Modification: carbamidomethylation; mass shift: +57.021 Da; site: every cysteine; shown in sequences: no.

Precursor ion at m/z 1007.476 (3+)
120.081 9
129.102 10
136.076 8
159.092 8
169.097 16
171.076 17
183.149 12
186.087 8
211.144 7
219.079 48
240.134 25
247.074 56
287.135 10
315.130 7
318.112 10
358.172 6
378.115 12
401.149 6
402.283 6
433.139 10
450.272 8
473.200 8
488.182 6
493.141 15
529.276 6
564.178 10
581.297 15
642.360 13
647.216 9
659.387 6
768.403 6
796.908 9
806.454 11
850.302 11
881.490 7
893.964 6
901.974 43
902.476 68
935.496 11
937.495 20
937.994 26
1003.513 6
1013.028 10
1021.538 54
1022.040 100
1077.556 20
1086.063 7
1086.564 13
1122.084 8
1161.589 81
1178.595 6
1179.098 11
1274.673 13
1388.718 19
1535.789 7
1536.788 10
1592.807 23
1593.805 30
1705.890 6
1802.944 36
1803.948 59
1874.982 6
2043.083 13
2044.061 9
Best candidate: DMMDATNAEPAAPIGFNLPEEFQERVK [confident]
Modified residues: none
Chemical formula: C131H202N34O44S2
Monoisotopic mass: 3019.4056 Da
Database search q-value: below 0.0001
Source protein: Sequestosome-1-like isoform X1 (LOC113496361, A0A7E5VT66)
Residues: 430-456
Taxon: Trichoplusia ni
Measured neutral mass: 3019.406 Da
Peak labels: 120.081 Imm-F, 129.102 y1-H2O+, 169.097 internal PA, 183.149 internal PI-CO, 186.087 internal NA, 211.144 internal PI, 219.079 a2+, 240.134 internal PAA, 247.074 b2+, 287.135 internal ATN, 315.130 internal NAE, 318.112 internal MDA, 358.172 internal ATNA, 378.115 b3+, 402.283 y3+, 450.272 internal PAAPI, 493.141 b4+, 529.276 internal PIGFN, 564.178 b5+, 581.297 y9++, 642.360 y5-NH3+, 647.216 b6-H2O+, 659.387 y5+, 768.403 y12++, 796.908 y13++, 806.454 y6+, 850.302 b8+, 901.974 y15++, 902.476 y15++ isotope, 935.496 y7+, 937.495 y16++, 937.994 y16++ isotope, 1013.028 y18-NH3++, 1021.538 y18++, 1022.040 y18++ isotope, 1077.556 y19-NH3++, 1086.063 y19++, 1086.564 y19++ isotope, 1161.589 y9+, 1178.595 y21++, 1179.098 y21++ isotope, 1274.673 y10+, 1388.718 y11+, 1535.789 y12+, 1536.788 y12+ isotope, 1592.807 y13+, 1593.805 y13+ isotope, 1705.890 y14+, 1802.944 y15+, 1803.948 y15+ isotope

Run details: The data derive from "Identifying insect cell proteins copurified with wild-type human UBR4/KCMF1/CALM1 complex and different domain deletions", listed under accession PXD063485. The sample under study is from Trichoplusia ni. The proteins underwent trypsin digestion. MS2 spectra: HCD, acquired on Orbitrap Exploris 480.